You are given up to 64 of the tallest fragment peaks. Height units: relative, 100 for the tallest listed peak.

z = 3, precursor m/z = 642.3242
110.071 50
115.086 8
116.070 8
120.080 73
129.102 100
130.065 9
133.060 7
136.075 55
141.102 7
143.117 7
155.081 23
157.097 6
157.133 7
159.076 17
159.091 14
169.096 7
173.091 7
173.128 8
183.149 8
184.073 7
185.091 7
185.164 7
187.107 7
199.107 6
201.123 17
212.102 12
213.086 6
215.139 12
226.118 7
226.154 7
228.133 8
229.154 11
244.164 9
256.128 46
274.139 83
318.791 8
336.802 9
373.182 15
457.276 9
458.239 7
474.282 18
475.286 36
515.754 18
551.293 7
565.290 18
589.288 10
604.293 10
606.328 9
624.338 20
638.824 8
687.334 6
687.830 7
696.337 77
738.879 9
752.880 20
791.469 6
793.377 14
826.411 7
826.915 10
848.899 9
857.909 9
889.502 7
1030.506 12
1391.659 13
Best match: KHRGVYSSDVFDIFPGT
Probability correct: 90%
Other contenders: none close
Calculated mass: 1923.9479 Da; Precursor error: +1.5 ppm; Intensity explained: 61%; From protein: Ceruloplasmin (CP, P00450); Taxon: Homo sapiens; Residues the ladder does not order: K1-S8, P15-T17
Assigned peaks:
110.071	imm. H
120.080	imm. F
129.102	internal GV-CO
136.075	imm. Y
155.081	internal PG
157.097	internal GV
159.076	y2-H2O
256.128	y3-H2O
274.139	y3
458.239	b8 2+
515.754	b9 2+
565.290	b10 2+
638.824	b11 2+
687.334	b12-H2O 2+
687.830	b12-NH3 2+
696.337	b12 2+
752.880	b13 2+
826.411	b14 2+
826.915	b14 2+ M+1
1030.506	b9
1391.659	b12

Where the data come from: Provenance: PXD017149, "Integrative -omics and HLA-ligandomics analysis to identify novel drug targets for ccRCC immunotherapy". Source organism: Homo sapiens. Recorded for this sample: material: tumor tissue; clinical group: clear cell renal cell carcinoma; extract: HLA class II peptides (Tü39 and L243 immunoprecipitation). The workflow contained no protease digestion step. The instrument in this experiment was LTQ Orbitrap; ions were fragmented by HCD.